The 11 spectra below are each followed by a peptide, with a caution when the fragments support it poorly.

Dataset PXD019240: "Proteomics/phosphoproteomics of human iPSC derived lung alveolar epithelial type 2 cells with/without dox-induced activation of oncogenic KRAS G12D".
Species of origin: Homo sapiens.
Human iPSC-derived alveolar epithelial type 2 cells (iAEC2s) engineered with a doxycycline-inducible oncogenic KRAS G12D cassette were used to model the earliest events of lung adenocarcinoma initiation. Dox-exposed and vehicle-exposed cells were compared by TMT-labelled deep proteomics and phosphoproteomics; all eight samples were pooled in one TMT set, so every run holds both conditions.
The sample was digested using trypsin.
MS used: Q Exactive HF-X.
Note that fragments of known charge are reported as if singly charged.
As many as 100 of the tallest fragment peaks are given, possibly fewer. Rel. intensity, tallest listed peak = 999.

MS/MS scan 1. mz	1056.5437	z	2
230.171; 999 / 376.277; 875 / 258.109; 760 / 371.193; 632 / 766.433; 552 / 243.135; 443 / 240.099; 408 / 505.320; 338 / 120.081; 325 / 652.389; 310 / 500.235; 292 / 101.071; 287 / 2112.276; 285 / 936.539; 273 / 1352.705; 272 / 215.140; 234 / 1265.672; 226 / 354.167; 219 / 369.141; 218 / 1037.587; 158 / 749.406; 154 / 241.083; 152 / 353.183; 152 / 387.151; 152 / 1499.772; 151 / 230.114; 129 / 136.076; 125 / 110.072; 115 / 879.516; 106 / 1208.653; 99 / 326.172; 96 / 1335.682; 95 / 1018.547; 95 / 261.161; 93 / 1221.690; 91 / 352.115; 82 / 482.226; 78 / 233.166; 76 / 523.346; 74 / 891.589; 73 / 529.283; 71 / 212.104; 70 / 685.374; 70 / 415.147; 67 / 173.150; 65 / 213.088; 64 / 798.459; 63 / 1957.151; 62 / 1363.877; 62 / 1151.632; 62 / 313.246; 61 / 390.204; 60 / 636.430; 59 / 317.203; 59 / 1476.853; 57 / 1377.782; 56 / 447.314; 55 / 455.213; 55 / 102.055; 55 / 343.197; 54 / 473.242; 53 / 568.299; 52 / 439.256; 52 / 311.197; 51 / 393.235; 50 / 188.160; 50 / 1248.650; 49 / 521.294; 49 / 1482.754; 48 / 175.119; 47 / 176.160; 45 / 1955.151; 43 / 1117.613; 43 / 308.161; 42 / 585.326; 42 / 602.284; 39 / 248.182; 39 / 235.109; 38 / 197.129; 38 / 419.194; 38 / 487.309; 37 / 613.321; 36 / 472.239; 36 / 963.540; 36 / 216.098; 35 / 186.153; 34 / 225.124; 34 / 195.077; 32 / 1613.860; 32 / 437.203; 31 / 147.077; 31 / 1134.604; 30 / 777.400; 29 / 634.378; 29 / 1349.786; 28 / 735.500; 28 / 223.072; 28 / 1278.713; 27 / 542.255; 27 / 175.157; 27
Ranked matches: {"LEQELFSGGNTGINFEK[+229.1629]": "confident"}
Precursor mass error: -0.4 ppm
Intensity explained: 75%
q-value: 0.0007
Fragment matches: 230.171 cleaved tag, 376.277 y1, 258.109 int(EQ), 371.193 b3, 766.433 y4, 243.135 b2, 240.099 int(EQ-H2O), 505.320 y2, 120.081 imm(F), 652.389 y3, 500.235 b4, 101.071 imm(Q), 936.539 y6, 1352.705 y11, 215.140 a2, 1265.672 y10, 354.167 b3-NH3, 369.141 int(EQE-H2O), 1037.587 y7, 749.406 y4-NH3, 353.183 b3-H2O, 387.151 int(EQE), 1499.772 y12, 230.114 int(EQ-CO), 879.516 y5, 1208.653 y9, 1335.682 y11-NH3, 261.161 int(LF), 482.226 b4-H2O, 233.166 int(LF-CO), 1151.632 y8, 390.204 int(ELF), 102.055 imm(E), 343.197 a3, 1248.650 y10-NH3, 1482.754 y12-NH3, 585.326 a5, 235.109 int(FS), 487.309 y2-H2O, 613.321 b5, 472.239 a4, 216.098 int(NT), 225.124 b2-H2O, 1134.604 y8-NH3, 634.378 y3-H2O

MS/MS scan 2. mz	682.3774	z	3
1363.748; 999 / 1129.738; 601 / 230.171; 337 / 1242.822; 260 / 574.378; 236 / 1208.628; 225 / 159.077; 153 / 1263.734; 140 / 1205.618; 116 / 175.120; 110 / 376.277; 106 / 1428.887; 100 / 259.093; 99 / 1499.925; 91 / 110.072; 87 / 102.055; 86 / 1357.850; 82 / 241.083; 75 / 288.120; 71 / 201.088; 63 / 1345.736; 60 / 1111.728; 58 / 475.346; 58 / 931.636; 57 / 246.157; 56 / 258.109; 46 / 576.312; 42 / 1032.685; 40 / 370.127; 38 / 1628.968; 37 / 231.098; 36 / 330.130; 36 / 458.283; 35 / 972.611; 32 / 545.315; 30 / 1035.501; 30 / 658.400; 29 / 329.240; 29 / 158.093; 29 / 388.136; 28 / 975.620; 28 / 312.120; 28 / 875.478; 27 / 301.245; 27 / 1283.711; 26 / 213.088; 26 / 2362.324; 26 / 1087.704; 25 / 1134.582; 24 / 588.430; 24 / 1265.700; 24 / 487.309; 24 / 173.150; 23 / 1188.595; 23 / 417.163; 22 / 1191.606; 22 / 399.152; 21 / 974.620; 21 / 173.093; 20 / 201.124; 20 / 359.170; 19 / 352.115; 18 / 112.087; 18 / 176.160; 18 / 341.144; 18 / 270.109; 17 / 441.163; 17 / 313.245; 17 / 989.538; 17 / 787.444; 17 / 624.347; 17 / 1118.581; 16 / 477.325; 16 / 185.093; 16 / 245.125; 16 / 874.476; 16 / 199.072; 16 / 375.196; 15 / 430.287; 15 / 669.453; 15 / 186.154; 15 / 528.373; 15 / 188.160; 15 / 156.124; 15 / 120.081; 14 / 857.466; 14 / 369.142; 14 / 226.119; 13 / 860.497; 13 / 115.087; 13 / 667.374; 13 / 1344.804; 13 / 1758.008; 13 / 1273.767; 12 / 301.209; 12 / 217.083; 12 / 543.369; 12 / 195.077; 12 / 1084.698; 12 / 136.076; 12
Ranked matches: {"SAEEEAADLPTK[+229.1629]PTK[+229.1629]": "confident"}
Precursor mass error: +0.5 ppm
Intensity explained: 44%
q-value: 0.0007
Fragment matches: 1129.738 y6, 230.171 cleaved tag, 1242.822 y7, 574.378 y3, 159.077 b2, 376.277 y1, 1428.887 y9, 1499.925 y10, 102.055 imm(E), 1357.850 y8, 288.120 b3, 1111.728 y6-H2O, 931.636 y4, 258.109 int(AAD), 1032.685 y5, 370.127 int(EEE-H2O), 1628.968 y11, 330.130 int(AEE), 388.136 int(EEE), 312.120 int(AEE-H2O), 417.163 b4, 399.152 b4-H2O, 270.109 b3-H2O, 477.325 y2, 669.453 int(LPTK[+229.1629]), 1758.008 y12

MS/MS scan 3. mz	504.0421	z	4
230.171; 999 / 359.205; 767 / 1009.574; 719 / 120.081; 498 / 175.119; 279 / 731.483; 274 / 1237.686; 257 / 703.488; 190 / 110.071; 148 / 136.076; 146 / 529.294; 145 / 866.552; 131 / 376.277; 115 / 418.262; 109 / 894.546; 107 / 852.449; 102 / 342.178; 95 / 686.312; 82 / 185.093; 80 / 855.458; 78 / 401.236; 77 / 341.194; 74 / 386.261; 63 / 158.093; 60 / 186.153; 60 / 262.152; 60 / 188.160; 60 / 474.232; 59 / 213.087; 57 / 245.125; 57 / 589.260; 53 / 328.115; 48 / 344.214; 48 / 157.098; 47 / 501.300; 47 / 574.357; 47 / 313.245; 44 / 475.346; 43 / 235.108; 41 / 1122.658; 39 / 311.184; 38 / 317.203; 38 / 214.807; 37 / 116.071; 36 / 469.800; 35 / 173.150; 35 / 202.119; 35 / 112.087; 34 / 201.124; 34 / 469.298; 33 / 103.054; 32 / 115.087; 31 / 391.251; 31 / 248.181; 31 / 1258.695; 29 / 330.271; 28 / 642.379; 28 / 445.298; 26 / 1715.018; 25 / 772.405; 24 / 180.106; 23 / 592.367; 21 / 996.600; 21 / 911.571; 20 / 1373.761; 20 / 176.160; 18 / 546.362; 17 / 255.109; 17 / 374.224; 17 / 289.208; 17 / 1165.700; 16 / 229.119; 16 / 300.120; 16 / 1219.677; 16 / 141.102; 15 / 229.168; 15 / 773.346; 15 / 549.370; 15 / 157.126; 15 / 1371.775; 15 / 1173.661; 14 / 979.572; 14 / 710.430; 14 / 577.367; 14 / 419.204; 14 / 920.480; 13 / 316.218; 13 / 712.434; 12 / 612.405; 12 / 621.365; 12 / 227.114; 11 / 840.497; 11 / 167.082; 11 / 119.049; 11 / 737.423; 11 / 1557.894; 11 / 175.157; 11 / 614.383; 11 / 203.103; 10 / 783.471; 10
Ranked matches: {"[+229.1629]-NGQLLFDRPMHVK[+229.1629]": "confident"}
Precursor mass error: -0.1 ppm
Intensity explained: 30%
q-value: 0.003
Fragment matches: 230.171 cleaved tag, 120.081 imm(F), 110.071 imm(H), 529.294 b3, 376.277 y1, 401.236 b2, 344.214 b1, 501.300 a3, 475.346 y2, 112.087 imm(R-NH3), 1258.695 y8, 642.379 b4, 996.600 y6, 1371.775 y9, 1173.661 b8, 979.572 y6-NH3, 316.218 a1, 612.405 y3, 840.497 y5, 614.383 a4

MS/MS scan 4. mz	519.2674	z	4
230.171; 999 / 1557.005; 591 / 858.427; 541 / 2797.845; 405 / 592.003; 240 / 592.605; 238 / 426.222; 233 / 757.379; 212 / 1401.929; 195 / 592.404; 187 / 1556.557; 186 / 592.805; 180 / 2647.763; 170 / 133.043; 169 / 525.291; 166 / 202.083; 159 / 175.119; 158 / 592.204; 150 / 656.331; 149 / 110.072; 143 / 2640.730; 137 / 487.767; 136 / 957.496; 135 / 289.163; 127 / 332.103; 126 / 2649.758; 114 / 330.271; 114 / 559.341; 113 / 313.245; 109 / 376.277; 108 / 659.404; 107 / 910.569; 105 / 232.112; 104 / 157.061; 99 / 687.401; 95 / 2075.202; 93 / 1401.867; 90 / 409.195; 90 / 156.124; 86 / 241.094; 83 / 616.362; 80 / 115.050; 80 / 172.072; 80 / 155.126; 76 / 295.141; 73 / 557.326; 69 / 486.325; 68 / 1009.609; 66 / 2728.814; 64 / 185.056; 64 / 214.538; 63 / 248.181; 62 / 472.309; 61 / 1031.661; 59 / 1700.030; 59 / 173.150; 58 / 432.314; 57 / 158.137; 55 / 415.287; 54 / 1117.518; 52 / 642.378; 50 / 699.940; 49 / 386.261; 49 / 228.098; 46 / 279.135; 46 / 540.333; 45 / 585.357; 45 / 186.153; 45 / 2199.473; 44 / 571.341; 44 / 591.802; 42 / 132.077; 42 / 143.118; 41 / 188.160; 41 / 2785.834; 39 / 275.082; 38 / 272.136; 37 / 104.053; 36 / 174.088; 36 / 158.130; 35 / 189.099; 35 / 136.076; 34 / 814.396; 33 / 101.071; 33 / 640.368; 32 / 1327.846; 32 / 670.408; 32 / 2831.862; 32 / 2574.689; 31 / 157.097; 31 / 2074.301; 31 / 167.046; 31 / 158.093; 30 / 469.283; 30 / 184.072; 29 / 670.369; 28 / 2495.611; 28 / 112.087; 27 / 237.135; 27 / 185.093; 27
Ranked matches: {"SNK[+229.1629]GAVGNC[+57.0215]VTTMVHNR": "confident"}
Precursor mass error: -0.3 ppm
Intensity explained: 40%
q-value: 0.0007
Fragment matches: 230.171 cleaved tag, 858.427 y7, 426.222 y3, 757.379 y6, 133.043 imm(C(cam)), 525.291 y4, 202.083 b2, 175.119 y1, 656.331 y5, 110.072 imm(H), 957.496 y8, 289.163 y2, 332.103 int(GNC[+57.0215]), 559.341 b3, 659.404 a5, 687.401 b5, 409.195 y3-NH3, 616.362 b4, 486.325 int(K[+229.1629]GA), 185.056 b2-NH3, 1117.518 y9, 272.136 y2-NH3, 104.053 imm(M), 174.088 a2, 158.093 y1-NH3, 184.072 b2-H2O, 670.369 b5-NH3, 112.087 imm(R-NH3)

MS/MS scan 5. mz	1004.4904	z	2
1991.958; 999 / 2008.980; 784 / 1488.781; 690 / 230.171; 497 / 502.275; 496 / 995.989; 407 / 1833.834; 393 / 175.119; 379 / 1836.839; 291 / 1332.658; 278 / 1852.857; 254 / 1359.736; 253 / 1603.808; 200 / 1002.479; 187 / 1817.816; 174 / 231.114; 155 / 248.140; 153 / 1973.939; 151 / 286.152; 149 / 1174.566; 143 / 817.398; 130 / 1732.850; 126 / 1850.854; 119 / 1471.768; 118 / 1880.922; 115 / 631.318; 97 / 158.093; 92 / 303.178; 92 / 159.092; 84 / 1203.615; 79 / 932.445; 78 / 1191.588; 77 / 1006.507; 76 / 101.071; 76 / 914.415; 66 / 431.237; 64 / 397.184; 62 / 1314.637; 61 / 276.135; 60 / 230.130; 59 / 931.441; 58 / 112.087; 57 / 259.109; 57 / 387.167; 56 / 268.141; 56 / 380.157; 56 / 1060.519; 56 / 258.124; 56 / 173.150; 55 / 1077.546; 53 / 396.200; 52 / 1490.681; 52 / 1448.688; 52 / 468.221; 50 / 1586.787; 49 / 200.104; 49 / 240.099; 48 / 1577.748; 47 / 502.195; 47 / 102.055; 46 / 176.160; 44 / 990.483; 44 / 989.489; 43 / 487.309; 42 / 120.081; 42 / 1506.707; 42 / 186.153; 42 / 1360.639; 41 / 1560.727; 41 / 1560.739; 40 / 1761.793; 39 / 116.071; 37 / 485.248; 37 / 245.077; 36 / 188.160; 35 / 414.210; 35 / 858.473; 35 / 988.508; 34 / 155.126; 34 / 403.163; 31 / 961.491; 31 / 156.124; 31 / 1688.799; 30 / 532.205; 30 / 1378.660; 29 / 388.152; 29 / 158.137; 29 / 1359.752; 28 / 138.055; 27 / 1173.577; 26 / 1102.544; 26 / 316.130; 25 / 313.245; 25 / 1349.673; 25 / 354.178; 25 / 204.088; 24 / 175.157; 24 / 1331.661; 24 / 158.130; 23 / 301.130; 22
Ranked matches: {"QFEDEK[+229.1629]ANWEAQQR": "confident"}
Precursor mass error: +0.7 ppm
Intensity explained: 47%
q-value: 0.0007
Fragment matches: 1488.781 y10, 230.171 cleaved tag, 502.275 y4, 175.119 y1, 1359.736 y9, 1603.808 y11, 1002.479 y8, 248.140 a2, 286.152 y2-NH3, 1174.566 b8-NH3, 817.398 y6, 1732.850 y12, 631.318 y5, 158.093 y1-NH3, 303.178 y2, 159.092 imm(W), 1191.588 b8, 1006.507 b6, 101.071 a1, 914.415 y7-NH3, 431.237 y3, 276.135 b2, 931.441 y7, 112.087 imm(R-NH3), 259.109 b2-NH3, 387.167 b3-H2O, 1060.519 b7-NH3, 258.124 b2-H2O, 1077.546 b7, 1586.787 y11-NH3, 200.104 int(AQ), 1577.748 b11, 502.195 b4-H2O, 102.055 imm(E), 989.489 b6-NH3, 487.309 int(EK[+229.1629]), 120.081 imm(F), 1506.707 b10, 1360.639 b9-NH3, 1560.727 b11-NH3, 485.248 y4-NH3, 245.077 int(ED), 414.210 y3-NH3, 388.152 b3-NH3, 1173.577 b8-H2O, 316.130 int(WE), 301.130 int(NW)

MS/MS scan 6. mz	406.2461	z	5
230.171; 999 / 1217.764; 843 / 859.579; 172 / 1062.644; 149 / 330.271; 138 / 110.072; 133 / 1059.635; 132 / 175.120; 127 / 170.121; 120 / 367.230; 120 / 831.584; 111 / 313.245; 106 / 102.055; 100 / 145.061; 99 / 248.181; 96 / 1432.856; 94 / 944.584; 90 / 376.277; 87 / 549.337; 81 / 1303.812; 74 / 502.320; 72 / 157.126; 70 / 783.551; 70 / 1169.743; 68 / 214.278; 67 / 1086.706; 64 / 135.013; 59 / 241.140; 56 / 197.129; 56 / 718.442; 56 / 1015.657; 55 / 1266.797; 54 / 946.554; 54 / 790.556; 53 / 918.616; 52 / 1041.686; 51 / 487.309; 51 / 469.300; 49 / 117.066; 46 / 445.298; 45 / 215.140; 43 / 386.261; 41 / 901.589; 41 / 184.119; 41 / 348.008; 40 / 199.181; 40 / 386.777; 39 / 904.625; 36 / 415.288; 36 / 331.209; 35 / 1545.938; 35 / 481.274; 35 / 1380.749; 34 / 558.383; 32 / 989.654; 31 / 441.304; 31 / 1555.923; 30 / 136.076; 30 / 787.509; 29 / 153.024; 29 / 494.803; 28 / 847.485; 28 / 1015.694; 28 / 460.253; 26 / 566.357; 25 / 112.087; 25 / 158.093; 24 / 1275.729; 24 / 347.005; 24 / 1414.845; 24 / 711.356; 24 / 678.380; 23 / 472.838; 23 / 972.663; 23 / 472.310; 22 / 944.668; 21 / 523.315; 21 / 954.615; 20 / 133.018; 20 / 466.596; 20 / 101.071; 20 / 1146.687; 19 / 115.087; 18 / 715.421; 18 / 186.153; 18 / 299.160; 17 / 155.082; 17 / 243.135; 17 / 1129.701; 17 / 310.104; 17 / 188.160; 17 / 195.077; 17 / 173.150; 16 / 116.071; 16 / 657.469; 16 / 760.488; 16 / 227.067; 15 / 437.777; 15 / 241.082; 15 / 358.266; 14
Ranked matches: {"[+229.1629]-HNLEK[+229.1629]VEGERK[+229.1629] with an M+1 precursor": "confident"}
Intensity explained: 33%
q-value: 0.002
Fragment matches: 230.171 cleaved tag, 1062.644 b5-H2O, 110.072 imm(H), 367.230 b1, 102.055 imm(E), 1432.856 y8, 376.277 y1, 1303.812 y7, 241.140 b2(2+), 718.442 y4, 946.554 y6, 184.119 b1(2+), 1545.938 y9, 481.274 b2, 847.485 y5, 566.357 a3, 112.087 imm(R-NH3), 1414.845 y8-H2O, 358.266 y1-H2O

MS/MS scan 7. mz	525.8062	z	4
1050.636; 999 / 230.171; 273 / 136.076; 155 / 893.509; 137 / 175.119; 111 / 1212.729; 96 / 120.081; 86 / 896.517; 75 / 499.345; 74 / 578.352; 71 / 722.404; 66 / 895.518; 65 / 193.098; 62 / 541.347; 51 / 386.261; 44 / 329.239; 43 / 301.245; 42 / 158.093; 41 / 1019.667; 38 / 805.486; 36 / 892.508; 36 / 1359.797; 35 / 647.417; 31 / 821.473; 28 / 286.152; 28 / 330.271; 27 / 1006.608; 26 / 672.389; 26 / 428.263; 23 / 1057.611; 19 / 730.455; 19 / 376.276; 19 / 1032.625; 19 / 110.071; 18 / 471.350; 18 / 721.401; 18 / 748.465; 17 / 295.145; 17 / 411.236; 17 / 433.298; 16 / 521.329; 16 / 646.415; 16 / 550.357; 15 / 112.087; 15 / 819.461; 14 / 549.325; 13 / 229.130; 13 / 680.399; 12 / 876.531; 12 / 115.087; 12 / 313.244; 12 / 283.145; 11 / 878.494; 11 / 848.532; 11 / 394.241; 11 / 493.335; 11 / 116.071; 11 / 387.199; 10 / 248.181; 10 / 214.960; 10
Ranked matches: {"GYK[+229.1629]YFGAAK[+229.1629]DLPGVR": "leaning"}
Fragment matches: 230.171 cleaved tag, 136.076 imm(Y), 175.119 y1, 1212.729 y10, 120.081 imm(F), 578.352 b3, 193.098 a2, 541.347 y5, 158.093 y1-NH3, 1359.797 y11, 428.263 y4, 411.236 y4-NH3, 550.357 a3, 112.087 imm(R-NH3), 680.399 y11(2+)

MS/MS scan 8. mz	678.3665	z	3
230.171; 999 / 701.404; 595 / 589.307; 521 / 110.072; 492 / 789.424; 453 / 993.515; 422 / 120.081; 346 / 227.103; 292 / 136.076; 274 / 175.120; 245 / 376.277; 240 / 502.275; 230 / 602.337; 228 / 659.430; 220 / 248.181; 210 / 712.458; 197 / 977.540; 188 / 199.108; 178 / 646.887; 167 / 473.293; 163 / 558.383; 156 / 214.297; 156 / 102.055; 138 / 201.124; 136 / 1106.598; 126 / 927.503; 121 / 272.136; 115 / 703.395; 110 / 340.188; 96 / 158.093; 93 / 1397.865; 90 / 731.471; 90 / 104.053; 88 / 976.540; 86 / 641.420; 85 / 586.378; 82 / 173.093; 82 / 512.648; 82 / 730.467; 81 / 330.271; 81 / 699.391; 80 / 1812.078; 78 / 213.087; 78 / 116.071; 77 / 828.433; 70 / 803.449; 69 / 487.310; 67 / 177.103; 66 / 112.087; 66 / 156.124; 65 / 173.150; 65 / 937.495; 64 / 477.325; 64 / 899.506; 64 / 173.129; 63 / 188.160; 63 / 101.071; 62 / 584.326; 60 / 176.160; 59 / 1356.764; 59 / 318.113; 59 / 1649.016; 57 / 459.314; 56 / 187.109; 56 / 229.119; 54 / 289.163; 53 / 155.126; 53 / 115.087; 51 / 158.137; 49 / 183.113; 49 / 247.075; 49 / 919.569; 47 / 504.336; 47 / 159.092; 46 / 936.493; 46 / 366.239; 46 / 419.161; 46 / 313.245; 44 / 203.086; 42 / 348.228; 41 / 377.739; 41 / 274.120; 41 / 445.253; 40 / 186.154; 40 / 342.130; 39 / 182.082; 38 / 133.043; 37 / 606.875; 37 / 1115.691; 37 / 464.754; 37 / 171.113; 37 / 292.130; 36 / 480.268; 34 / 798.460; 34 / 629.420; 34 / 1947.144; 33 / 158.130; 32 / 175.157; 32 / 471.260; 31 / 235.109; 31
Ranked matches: {"VEK[+229.1629]DPELGFSISGGVGGR": "confident"}
Precursor mass error: -0.8 ppm
Intensity explained: 48%
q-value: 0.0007
Fragment matches: 230.171 cleaved tag, 701.404 b4, 589.307 y7, 789.424 y9, 993.515 y11, 120.081 imm(F), 175.120 y1, 502.275 y6, 602.337 y16(3+), 558.383 a3, 102.055 imm(E), 201.124 a2, 1106.598 y12, 927.503 b6, 272.136 y3-NH3, 340.188 int(PEL), 158.093 y1-NH3, 586.378 b3, 699.391 int(EK[+229.1629]DP), 112.087 imm(R-NH3), 899.506 a6, 229.119 b2, 289.163 y3, 936.493 y10, 274.120 int(GFS-H2O), 445.253 y5, 342.130 int(DPE), 292.130 int(GFS), 798.460 b5

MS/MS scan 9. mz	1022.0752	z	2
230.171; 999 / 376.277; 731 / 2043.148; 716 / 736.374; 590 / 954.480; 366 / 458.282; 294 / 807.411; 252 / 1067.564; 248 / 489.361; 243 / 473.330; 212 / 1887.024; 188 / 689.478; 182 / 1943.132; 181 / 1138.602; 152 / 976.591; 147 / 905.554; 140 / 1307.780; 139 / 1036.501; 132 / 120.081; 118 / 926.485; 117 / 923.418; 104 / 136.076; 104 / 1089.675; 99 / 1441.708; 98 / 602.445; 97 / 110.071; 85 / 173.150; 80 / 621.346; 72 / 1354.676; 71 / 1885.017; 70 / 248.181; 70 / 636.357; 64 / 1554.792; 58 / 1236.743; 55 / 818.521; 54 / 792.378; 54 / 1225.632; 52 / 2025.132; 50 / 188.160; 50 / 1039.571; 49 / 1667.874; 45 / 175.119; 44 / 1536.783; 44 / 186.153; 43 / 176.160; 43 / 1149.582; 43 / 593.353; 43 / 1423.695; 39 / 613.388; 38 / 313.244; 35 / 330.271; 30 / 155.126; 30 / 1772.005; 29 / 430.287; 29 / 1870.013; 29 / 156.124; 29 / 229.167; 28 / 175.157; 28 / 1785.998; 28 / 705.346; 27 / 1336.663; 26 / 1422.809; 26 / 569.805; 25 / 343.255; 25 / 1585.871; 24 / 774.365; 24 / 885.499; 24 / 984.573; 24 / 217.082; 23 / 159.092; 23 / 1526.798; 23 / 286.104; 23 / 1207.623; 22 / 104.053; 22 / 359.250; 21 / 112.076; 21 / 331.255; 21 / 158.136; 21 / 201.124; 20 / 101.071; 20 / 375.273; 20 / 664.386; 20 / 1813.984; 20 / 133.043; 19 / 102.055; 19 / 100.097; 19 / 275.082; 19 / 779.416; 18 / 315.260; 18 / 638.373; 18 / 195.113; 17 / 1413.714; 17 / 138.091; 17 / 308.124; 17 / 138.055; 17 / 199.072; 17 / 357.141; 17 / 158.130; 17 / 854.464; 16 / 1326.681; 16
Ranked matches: {"[+229.1629]-K[+100.0160]YDAFLASESLIK[+229.1629]": "fairly confident"}
Precursor mass error: +0.8 ppm
Intensity explained: 74%
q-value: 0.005
Fragment matches: 230.171 cleaved tag, 376.277 y1, 2043.148 precursor, 736.374 b3, 954.480 b5, 458.282 b1, 807.411 b4, 1067.564 b6, 489.361 y2, 689.478 y4, 1138.602 b7, 976.591 y7, 905.554 y6, 1307.780 y10, 120.081 imm(F), 926.485 a5, 136.076 imm(Y), 1089.675 y8, 1441.708 b10, 602.445 y3, 621.346 b2, 1354.676 b9, 1554.792 b11, 1236.743 y9, 818.521 y5, 1225.632 b8, 1039.571 a6, 1667.874 b12, 1536.783 b11-H2O, 593.353 a2, 1423.695 b10-H2O, 430.287 a1, 1336.663 b9-H2O, 1422.809 y11, 569.805 b7(2+), 1585.871 y12, 217.082 int(SE), 1526.798 a11, 1207.623 b8-H2O, 359.250 y1-NH3, 201.124 int(SL), 102.055 imm(E), 779.416 a4, 1413.714 a10, 199.072 int(SE-H2O), 1326.681 a9

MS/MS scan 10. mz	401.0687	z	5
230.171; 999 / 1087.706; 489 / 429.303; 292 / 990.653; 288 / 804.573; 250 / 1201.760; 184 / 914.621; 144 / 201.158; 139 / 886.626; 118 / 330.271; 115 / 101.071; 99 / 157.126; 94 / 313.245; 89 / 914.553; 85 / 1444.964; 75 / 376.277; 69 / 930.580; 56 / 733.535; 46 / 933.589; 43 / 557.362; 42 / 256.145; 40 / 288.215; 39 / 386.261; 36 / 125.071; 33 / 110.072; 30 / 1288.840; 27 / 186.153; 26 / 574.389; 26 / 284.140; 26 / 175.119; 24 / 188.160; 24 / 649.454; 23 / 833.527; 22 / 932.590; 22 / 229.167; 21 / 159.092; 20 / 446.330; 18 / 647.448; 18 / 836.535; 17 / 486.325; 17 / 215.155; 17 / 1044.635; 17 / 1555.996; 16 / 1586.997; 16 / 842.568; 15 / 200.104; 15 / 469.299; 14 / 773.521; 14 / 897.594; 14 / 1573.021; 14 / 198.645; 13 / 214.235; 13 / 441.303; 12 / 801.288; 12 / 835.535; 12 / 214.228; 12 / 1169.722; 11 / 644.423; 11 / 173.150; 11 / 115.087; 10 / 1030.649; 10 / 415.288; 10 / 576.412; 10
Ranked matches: {"[+229.1629]-KAQK[+229.1629]PWAK[+229.1629]K[+229.1629]": "leaning", "K[+229.1629]AQK[+229.1629]PWAK[+229.1629]K[+229.1629]": "doubtful"}
The peaks do not settle the modification site.
Fragment matches under the best match: 230.171 cleaved tag, 1087.706 y5, 429.303 b2, 990.653 y4, 804.573 y3, 914.621 b4, 886.626 a4, 330.271 a1, 101.071 imm(Q), 1444.964 y6, 376.277 y1, 733.535 y2, 557.362 b3, 256.145 int(PW-CO), 284.140 int(PW), 159.092 imm(W), 486.325 int(QK[+229.1629]), 215.155 b2(2+), 1555.996 y7-NH3, 200.104 int(AQ), 897.594 b4-NH3, 1573.021 y7

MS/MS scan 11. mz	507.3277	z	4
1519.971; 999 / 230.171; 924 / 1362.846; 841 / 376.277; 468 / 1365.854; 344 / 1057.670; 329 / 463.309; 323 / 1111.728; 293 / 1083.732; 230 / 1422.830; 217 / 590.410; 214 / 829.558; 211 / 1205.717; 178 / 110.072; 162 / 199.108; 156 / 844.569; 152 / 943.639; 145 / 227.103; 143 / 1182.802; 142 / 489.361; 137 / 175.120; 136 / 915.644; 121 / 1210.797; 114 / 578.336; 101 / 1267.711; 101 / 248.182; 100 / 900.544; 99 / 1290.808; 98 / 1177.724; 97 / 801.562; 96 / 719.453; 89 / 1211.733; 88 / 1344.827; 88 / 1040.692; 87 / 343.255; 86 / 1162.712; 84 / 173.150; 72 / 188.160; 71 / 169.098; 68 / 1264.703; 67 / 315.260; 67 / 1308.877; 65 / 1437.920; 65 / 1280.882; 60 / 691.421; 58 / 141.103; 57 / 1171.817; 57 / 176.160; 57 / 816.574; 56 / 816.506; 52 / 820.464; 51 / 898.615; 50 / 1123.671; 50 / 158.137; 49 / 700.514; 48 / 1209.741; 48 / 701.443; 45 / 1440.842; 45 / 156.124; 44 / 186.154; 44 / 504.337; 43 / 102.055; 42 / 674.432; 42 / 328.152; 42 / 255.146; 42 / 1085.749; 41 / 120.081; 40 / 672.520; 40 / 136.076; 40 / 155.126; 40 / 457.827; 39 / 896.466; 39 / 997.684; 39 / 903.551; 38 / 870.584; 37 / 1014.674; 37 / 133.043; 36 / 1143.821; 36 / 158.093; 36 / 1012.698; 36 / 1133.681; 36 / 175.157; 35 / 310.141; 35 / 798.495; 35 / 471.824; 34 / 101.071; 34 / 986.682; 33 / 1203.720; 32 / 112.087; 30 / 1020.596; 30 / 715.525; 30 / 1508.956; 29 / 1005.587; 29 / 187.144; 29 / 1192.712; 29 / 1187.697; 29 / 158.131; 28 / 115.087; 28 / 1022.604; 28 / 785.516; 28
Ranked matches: {"K[+229.1629]K[+229.1629]EVPAVPETLK[+229.1629]": "fairly confident", "[+229.1629]-KK[+229.1629]EVPAVPETLK[+229.1629]": "doubtful"}
The peaks do not settle the modification site.
Precursor mass error: +0.5 ppm
Intensity explained: 32%
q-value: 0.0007
Fragment matches under the best match: 230.171 cleaved tag, 376.277 y1, 1111.728 b6, 1083.732 a6, 590.410 y3, 844.569 b3, 943.639 b4, 1182.802 a7, 489.361 y2, 915.644 a4, 1210.797 b7, 719.453 y4, 1040.692 b5, 816.574 a3, 816.506 y5, 701.443 y4-H2O, 102.055 imm(E), 328.152 int(PET), 1012.698 a5, 310.141 int(PET-H2O), 798.495 y5-H2O, 715.525 b2